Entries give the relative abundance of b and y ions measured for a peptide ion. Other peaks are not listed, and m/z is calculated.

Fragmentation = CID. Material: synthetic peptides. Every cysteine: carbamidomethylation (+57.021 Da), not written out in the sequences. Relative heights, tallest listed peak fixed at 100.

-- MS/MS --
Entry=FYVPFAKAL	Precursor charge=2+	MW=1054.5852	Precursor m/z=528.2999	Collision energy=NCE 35
                 m/z relative abundance %                label
--------------------------------------------------------------
             203.139                    1                   y2
             311.139                   54                   b2
             323.700                    2                y6 2+
             331.234                    2                   y3
             373.234                    7                y7 2+
             402.271                    2                   y4
             410.207                   45                   b3
             462.753                    6                b8 2+
             549.340                    1                   y5
             646.392                  100                   y6
             725.366                    3                   b6
             745.461                   22                   y7
             853.461                    3                   b7
             908.524                    3                   y8
             924.498                    4                   b8

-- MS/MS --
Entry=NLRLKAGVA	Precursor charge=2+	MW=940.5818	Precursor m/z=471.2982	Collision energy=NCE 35
                 m/z relative abundance %                label
--------------------------------------------------------------
             189.123                    7                   y2
             228.134                   22                   b2
             246.145                    3                   y3
             249.163                    9                b4 2+
             313.211                    5                b5 2+
             317.182                    5                   y4
             348.729                   13                b6 2+
             357.735                    6                y7 2+
             377.240                   13                b7 2+
             384.235                   41                   b3
             414.277                   13                y8 2+
             426.774                  100                b8 2+
             445.277                    9                   y5
             497.319                   25                   b4
             558.361                   10                   y6
             625.414                  100                   b5
             696.452                   25                   b6
             714.462                   10                   y7
             753.473                   10                   b7
             852.541                    1                   b8

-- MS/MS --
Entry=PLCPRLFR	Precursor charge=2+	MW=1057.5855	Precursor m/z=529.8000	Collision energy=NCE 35
                 m/z relative abundance %                label
--------------------------------------------------------------
             175.119                   49                   y1
             211.144                   33                   b2
             312.668                    1                b5 2+
             322.187                    9                   y2
             344.716                  100                y5 2+
             369.210                    2                b6 2+
             371.175                   43                   b3
             424.732                   50                y6 2+
             435.271                   16                   y3
             442.744                    8                b7 2+
             468.228                    3                   b4
             481.274                   25                y7 2+
             591.373                    3                   y4
             624.329                   13                   b5
             688.425                   32                   y5
             737.413                    8                   b6
             848.456                   14                   y6
             884.481                   95                   b7
             961.540                    3                   y7

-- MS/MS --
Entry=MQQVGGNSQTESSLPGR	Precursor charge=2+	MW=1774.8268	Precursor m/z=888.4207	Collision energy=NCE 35
                 m/z relative abundance %                label
--------------------------------------------------------------
             260.106                    3                   b2
             329.193                  100                   y3
             388.165                   16                   b3
             442.277                   18                   y4
             487.233                   14                   b4
             529.309                   15                   y5
             544.255                    4                   b5
             601.276                    2                   b6
             616.341                   39                   y6
             694.842                    1               y14 2+
             715.319                    6                   b7
             745.384                   16                   y7
             758.871                   28               y15 2+
             802.351                    4                   b8
             822.900                    6               y16 2+
             846.432                   26                   y8
             930.410                    6                   b9
             974.490                   12                   y9
            1031.458                    4                  b10
            1061.522                   28                  y10
            1160.500                   13                  b11
            1175.565                   11                  y11
            1232.587                   24                  y12
            1247.532                    6                  b12
            1289.608                   87                  y13
            1334.564                    9                  b13
            1388.676                   29                  y14
            1447.648                   66                  b14
            1516.735                    9                  y15
            1544.701                    2                  b15
            1601.722                    2                  b16

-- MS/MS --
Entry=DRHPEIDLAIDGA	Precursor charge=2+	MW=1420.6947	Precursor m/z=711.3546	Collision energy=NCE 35
                 m/z relative abundance %                label
--------------------------------------------------------------
             262.103                    3                   y3
             272.135                    4                   b2
             375.187                    6                   y4
             409.194                   11                   b3
             432.204                   13                b7 2+
             446.225                    5                   y5
             488.746                   26                b8 2+
             506.247                    1                   b4
             524.265                  100                b9 2+
             559.309                    6                   y6
             580.807                   54               b10 2+
             635.290                   11                   b5
             638.320                   66               b11 2+
             653.841                    9               y12 2+
             666.831                   33               b12 2+
             674.336                    5                   y7
             748.374                   20                   b6
             787.420                    3                   y8
             863.401                   23                   b7
             976.485                   21                   b8
            1013.515                   12                  y10
            1047.522                   37                   b9
            1150.574                    3                  y11
            1160.606                   12                  b10

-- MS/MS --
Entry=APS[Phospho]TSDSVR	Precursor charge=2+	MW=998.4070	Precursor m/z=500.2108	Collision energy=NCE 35
                 m/z relative abundance %                label
--------------------------------------------------------------
             169.097                   12                   b2
             175.119                    7                   y1
             274.187                    3                   y2
             336.096                    7                   b3
             361.219                   19                   y3
             416.166                   16                y7 2+
             437.143                    8                   b4
             464.692                  100                y8 2+
             476.246                   13                   y4
             524.175                    1                   b5
             563.278                   14                   y5
             639.202                    9                   b6
             664.326                   13                   y6
             825.303                    2                   b8
             831.324                   12                   y7

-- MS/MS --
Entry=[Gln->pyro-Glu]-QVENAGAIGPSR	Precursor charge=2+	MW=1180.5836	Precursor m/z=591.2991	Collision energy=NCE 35
                 m/z relative abundance %                label
--------------------------------------------------------------
             359.204                   15                   y3
             416.225                  100                   y4
             454.193                    3                   b4
             486.249                    3               y10 2+
             525.230                   24                   b5
             529.309                   24                   y5
             582.252                   13                   b6
             600.346                    5                   y6
             653.289                   39                   b7
             657.368                   24                   y7
             728.405                    3                   y8
             766.373                   79                   b8
             823.394                   13                   b9
             842.448                    2                   y9

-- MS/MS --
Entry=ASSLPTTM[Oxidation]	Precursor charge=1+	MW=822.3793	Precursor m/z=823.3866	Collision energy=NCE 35
                 m/z relative abundance %                label
--------------------------------------------------------------
             267.101                    4                   y2
             368.149                    1                   y3
             465.201                  100                   y4
             557.293                    2                   b6
             578.285                    7                   y5
             658.341                    6                   b7
             665.317                    3                   y6

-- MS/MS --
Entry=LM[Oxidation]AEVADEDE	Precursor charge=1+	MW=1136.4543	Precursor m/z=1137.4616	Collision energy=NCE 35
                 m/z relative abundance %                label
--------------------------------------------------------------
             461.206                    8                   b4
             560.275                   29                   b5
             578.194                    5                   y5
             631.312                   17                   b6
             677.262                   25                   y6
             746.339                   40                   b7
             806.305                    8                   y7
             875.382                   60                   b8
             877.342                   41                   y8
             990.408                  100                   b9
            1024.378                    6                   y9